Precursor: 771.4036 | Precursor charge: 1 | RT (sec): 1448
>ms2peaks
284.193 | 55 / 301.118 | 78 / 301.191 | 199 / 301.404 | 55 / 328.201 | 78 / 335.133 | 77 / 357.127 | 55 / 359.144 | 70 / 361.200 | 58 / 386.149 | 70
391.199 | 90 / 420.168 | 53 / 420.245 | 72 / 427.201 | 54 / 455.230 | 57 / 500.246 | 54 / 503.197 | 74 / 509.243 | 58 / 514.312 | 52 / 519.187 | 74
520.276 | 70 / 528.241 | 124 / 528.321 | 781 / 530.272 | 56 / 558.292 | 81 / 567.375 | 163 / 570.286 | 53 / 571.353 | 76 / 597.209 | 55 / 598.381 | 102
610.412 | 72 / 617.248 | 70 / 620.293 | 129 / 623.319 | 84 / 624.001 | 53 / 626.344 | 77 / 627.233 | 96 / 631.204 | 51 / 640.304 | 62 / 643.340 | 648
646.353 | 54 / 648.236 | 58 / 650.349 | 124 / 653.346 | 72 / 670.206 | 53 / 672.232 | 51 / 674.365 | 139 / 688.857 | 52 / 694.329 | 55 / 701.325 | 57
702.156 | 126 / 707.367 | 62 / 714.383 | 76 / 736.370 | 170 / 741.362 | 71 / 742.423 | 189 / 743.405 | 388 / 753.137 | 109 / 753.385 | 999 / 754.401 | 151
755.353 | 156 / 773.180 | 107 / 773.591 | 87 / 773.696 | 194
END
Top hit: GADGVAGPK
Probability correct: 98%
Next best: n/a
Molecular formula: C32H54N10O12
Explained intensity: 39%
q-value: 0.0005
From protein: Collagen alpha-1(I) chain (COL1A1, P02452)
Neutral mass: 770.396 Da
Residues whose order the peaks leave open: V5-A6, P8-K9
Peak annotations:
| m/z | ion |
|---|---|
| 753.385 | precursor-H2O |
| 528.321 | y6 |
| 643.340 | y7 |
| 301.191 | y3 |
| 754.401 | precursor-H2O iso1 |
| 528.241 | b7 |
| 301.118 | b4 |
| 714.383 | y8 |
| 500.246 | a7 |

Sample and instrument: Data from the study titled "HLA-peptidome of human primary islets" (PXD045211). Species sampled: Homo sapiens. Recorded for this sample: material: pancreatic islets; clinical group: non-diabetic donor; treatment: none (untreated); extract: HLA class I-bound peptides (W6/32 immunoprecipitation). Digestion: none; peptides measured without protease treatment. Acquired on timsTOF SCP.